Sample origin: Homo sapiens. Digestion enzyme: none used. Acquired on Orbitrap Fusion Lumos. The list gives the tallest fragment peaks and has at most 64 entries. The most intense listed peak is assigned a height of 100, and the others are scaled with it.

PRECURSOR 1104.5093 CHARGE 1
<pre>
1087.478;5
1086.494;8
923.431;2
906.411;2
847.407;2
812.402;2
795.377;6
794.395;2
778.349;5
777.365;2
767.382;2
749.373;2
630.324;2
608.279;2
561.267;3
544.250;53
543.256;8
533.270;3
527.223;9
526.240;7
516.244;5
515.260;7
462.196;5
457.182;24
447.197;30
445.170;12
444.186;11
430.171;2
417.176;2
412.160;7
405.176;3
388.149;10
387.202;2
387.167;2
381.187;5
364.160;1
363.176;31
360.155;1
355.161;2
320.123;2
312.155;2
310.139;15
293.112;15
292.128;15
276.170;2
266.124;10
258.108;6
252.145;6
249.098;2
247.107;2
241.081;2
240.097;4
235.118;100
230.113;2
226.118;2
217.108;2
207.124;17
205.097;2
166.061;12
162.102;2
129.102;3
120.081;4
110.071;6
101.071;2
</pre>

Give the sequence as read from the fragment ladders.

The neutral mass of the precursor (m/z 1104.5093, 1+) is 1103.502 Da.

y series | from C-terminus | start H2O + H+ (19.018):
y2 310.139: +291.121 = perhaps Q + Y (order unknown)
y3 447.197: +137.058 = H
y4 544.250: +97.053 = P
y? 847.407: +303.157 = perhaps F + R (order unknown)
How far from the last y ion to MH+? 257.10 = perhaps A + W, or E + Q (order unknown)

b ladder, starting at 1.007 for a proton, read from the N-terminus:
b2 258.108: +257.101 = perhaps A + W, or E + Q (order unknown)
b3 405.176: +147.068 = F
b4 462.196: +57.020 = G
b5 561.267: +99.071 = V
b7 795.377: +234.110 = perhaps A + Y, or F + S, or H + P (order unknown)
b8 923.431: +128.054 = Q
Remaining mass between the last b ion and MH+ - H2O: 163.07 = Y

Combined: <gap 257.101>FGVPHQY. These steps give only the mass of each gap.

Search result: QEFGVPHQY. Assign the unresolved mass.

257.101 Da is QE, whose residues add up to 257.101.
Calculated mass 1103.504 Da; observed 1103.502 Da.

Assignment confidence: firm, 99%
Annotation:
a1+	101.071
immonium H	110.071
immonium F	120.081
a2+	230.113
b2+	258.108
y2-H2O+	292.128
y2+	310.139
internal-PHQ	363.176
b3+	405.176
b4-H2O+	444.186
b4-NH3+	445.170
y3+	447.197
b4+	462.196
y4-H2O+	526.240
y4-NH3+	527.223
a5+	533.270
b5-H2O+	543.256
y4+	544.250
b5+	561.267
a7+	767.382
b7-H2O+	777.365
b7-NH3+	778.349
b7+	795.377
y7+	847.407
b8-NH3+	906.411
b8+	923.431
parent-H2O+	1086.494
parent-NH3+	1087.478